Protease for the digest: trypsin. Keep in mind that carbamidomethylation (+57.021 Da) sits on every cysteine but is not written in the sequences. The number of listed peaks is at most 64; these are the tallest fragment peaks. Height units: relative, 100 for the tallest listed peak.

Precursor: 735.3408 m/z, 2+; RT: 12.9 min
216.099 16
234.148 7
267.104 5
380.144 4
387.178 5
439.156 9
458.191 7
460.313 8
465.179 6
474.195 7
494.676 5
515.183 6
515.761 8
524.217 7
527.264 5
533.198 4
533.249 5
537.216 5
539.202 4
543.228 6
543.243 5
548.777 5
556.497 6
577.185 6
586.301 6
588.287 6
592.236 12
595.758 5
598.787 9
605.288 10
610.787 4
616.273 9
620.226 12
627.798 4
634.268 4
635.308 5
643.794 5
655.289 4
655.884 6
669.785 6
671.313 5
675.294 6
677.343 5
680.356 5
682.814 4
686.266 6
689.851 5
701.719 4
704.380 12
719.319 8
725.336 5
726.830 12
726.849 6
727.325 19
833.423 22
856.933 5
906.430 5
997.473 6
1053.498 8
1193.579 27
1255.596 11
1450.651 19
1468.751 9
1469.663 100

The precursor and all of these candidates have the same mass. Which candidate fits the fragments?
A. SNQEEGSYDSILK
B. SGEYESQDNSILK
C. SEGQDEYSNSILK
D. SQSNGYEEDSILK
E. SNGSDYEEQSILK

Candidate D.

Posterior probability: 0.99
Ion assignments:
833.423,y7+
727.325,precursor-NH3++ isotope
216.099,b2+
726.830,precursor-NH3++
620.226,b6-NH3+
704.380,y6+
460.313,y4+
1053.498,y9+
474.195,b5+
527.264,y9++
682.814,y12-H2O++
627.798,y11++